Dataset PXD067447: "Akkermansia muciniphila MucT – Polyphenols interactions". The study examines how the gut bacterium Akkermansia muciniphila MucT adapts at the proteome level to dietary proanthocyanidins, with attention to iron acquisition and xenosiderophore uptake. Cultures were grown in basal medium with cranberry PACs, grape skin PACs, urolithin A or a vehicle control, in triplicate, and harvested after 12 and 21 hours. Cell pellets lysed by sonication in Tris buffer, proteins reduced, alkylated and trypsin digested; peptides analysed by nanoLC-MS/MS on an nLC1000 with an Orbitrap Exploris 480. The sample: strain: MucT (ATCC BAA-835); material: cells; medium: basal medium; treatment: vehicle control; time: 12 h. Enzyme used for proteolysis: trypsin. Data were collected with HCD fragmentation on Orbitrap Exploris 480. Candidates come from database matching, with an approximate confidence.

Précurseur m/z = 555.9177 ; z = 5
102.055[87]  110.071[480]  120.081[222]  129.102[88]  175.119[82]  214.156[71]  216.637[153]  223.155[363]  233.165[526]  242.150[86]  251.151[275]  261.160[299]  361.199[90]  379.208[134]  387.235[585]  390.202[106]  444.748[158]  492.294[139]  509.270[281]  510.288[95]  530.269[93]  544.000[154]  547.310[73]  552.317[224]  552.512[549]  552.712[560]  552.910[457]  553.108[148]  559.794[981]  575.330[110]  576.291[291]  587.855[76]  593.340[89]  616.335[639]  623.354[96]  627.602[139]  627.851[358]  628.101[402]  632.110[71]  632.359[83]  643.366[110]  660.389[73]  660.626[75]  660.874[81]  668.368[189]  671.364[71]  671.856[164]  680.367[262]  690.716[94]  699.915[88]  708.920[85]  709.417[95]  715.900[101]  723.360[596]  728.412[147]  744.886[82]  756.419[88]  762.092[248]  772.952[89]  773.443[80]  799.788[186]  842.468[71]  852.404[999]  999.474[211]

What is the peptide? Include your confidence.
  HIQLTLSRPKLEQLTEDLLDRTR (99%)

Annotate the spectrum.
Imm-E = 102.055 | Imm-H = 110.071 | y(1) = 175.119 | internal IQ-CO = 214.156 | y(3)^2+ = 216.637 | a(2) = 223.155 | internal IQ = 242.150 | b(2) = 251.151 | b(3)-H2O = 361.199 | b(3) = 379.208 | y(6)^2+ = 387.235 | y(7)^2+ = 444.748 | b(4) = 492.294 | y(8)^2+ = 509.270 | y(4)-NH3 = 530.269 | precursor-H2O^5+ = 552.317 | precursor-NH3^5+ = 552.512 | precursor-NH3^5+ iso1 = 552.712 | precursor-NH3^5+ iso2 = 552.910 | precursor-NH3^5+ iso3 = 553.108 | y(9)^2+ = 559.794 | b(5)-H2O = 575.330 | b(10)^2+ = 587.855 | b(5) = 593.340 | y(10)^2+ = 616.335 | b(17)^3+ = 668.368 | y(11)-H2O^2+ = 671.364 | y(11)-NH3^2+ = 671.856 | y(11)^2+ = 680.367 | y(17)^3+ = 690.716 | b(12)-H2O^2+ = 699.915 | b(12)^2+ = 708.920 | b(12)^2+ iso1 = 709.417 | y(18)^3+ = 728.412 | y(12)^2+ = 744.886 | y(19)^3+ = 762.092 | b(13)^2+ = 772.952 | y(20)^3+ = 799.788 | y(21)^3+ = 842.468

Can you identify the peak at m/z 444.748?
The signal at m/z 444.748 corresponds to y(7)^2+, namely the last 7 residues (DLLDRTR), charge 2+.